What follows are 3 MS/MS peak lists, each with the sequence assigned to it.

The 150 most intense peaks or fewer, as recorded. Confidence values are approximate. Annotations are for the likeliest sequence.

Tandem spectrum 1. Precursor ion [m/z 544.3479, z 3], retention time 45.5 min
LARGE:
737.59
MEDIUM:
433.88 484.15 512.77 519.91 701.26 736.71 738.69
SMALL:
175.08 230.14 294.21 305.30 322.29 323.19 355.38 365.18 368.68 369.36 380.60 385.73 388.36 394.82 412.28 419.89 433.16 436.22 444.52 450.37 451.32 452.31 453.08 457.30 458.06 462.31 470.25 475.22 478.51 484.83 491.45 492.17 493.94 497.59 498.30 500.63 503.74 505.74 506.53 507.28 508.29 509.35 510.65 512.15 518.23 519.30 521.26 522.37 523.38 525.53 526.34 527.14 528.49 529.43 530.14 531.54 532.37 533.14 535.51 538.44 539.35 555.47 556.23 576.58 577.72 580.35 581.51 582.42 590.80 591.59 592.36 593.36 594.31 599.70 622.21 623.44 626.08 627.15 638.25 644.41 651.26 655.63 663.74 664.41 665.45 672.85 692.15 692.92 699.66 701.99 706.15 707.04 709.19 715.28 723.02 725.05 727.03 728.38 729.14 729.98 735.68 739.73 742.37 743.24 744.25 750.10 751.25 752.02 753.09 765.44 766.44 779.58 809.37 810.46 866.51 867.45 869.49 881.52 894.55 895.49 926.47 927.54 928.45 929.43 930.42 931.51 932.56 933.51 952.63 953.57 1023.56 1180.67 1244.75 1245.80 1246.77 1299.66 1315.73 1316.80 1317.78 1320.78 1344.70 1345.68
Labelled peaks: y1 +K(tmtpro) = 451.32, y2 +A = 522.37, y3 +A = 593.36, y4 +A = 664.41, y5 +T = 765.44, b1 +(tmtpro)-K(tmtpro) = 737.59, b2²⁺ +E = 433.88, b4²⁺ +TA = 519.91, b5²⁺ +A = 555.47, b6²⁺ +A = 590.80, precursor-H2O³⁺ = 538.44, y1+i = 452.31, y2+i = 523.38, y3+i = 594.31, y4+i = 665.45, b1+i = 738.69, y5+i = 766.44
Shortlist:
1. (tmtpro)-K(tmtpro)ETAAAK(tmtpro) | 0.99

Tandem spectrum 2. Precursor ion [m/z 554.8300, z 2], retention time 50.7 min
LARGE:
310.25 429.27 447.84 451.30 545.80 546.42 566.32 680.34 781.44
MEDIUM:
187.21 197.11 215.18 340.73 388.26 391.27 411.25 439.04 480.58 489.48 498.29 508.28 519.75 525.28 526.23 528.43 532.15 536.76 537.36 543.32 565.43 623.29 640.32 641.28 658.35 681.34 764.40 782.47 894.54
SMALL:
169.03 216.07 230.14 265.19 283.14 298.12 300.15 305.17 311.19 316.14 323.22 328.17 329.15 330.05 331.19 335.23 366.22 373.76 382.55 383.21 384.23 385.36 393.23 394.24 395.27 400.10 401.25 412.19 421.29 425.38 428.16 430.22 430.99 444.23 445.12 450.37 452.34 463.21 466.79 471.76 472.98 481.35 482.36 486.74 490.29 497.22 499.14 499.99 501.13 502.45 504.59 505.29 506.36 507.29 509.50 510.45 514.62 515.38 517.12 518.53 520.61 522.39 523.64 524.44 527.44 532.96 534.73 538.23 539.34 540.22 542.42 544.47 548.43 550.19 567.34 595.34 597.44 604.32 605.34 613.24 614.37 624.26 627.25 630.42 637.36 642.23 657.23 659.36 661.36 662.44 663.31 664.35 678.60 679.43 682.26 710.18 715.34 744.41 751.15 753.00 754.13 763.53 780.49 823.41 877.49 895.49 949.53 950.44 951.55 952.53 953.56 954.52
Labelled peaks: y1 +K(tmtpro) = 451.30, y2 +D = 566.32, y3 +N = 680.34, y4 +T = 781.44, y4²⁺ = 391.27, y5 +I = 894.54, y5²⁺ = 447.84, y6²⁺ +T = 498.29, b2 +IT = 215.18, b3 +I = 328.17, b4 +T = 429.27, b5 +N = 543.32, b6 +D = 658.35, y2-H2O = 548.43, y4-NH3 = 764.40, y5-NH3 = 877.49, y6-H2O²⁺ = 489.48, b2-H2O = 197.11, b3-H2O = 310.25, b4-H2O = 411.25, b5-H2O = 525.28, b6-H2O = 640.32, b6-NH3 = 641.28, a2 = 187.21, a4 = 401.25, precursor-H2O²⁺ = 545.80, b4-H2O+i = 412.19, b4+i = 430.22, y1+i = 452.34, b5+i = 544.47, y2+i = 567.34, b6-NH3+i = 642.23, b6+i = 659.36, y3+i = 681.34, y4+i = 782.47, y5+i = 895.49
Shortlist:
1. ITITNDK(tmtpro) | 0.85
2. ITLTNDK(tmtpro) | 0.15
Mass alone cannot separate the I and L versions.

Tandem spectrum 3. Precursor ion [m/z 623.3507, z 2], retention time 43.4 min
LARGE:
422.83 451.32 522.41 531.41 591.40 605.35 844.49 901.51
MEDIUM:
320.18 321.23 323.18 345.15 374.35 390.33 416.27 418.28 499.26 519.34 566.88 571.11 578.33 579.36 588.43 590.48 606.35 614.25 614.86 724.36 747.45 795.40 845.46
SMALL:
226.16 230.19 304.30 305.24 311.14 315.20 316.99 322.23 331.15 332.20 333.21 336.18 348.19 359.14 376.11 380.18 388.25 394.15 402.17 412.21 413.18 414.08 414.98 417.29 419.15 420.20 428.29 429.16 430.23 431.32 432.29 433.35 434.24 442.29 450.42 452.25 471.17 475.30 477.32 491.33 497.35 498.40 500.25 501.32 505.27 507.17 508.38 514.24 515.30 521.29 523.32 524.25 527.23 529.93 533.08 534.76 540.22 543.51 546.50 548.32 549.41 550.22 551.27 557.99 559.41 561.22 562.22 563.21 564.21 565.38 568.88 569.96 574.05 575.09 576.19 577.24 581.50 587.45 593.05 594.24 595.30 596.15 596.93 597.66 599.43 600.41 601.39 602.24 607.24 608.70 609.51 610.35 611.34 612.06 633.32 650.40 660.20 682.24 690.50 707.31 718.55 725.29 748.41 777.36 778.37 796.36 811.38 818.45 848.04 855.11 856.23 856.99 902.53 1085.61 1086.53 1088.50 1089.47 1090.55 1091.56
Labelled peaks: y1 +K(tmtpro) = 451.32, y2 +A = 522.41, y3 +Q = 650.40, y4 +P = 747.45, y5 +P = 844.49, y5²⁺ = 422.83, y6 +G = 901.51, y7²⁺ +C(cam) = 531.41, y8²⁺ +A = 566.88, b3 +IAC(cam) = 345.15, b4 +G = 402.17, b5 +P = 499.26, b7 +PQ = 724.36, b8 +A = 795.40, b6-H2O = 578.33, b7-NH3 = 707.31, b8-NH3 = 778.37, precursor-H2O²⁺ = 614.25, y1+i = 452.25, b5+i = 500.25, y2+i = 523.32, b7+i = 725.29, y4+i = 748.41, b8+i = 796.36, y5+i = 845.46, y6+i = 902.53
Shortlist:
1. IAC(cam)GPPQAK(tmtpro) | 0.99

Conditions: Organism(s): Homo sapiens. The study asks which host proteins associate with Zika virus subgenomic flaviviral RNA (sfRNA) during infection. HEK293 cells expressing a BoxB-tagged sfRNA or a control RNA motif together with the BASU biotin ligase were infected with Zika virus or mock-infected, and biotinylated proteins were captured on streptavidin and quantified by isobaric-labelled LC-MS/MS. Experimental condition: strain: HEK293; material: streptavidin pulldown of cell lysate; extract: biotinylated proteins (BASU proximity labelling, streptavidin enrichment); mixed conditions: ZIKV sfRNA-BoxB or control RNA motif, Zika virus or mock infection. Digestion: trypsin. Instrument and fragmentation method: Q Exactive HF, CID. Fragment masses are of low resolution, good to about 0.5 m/z.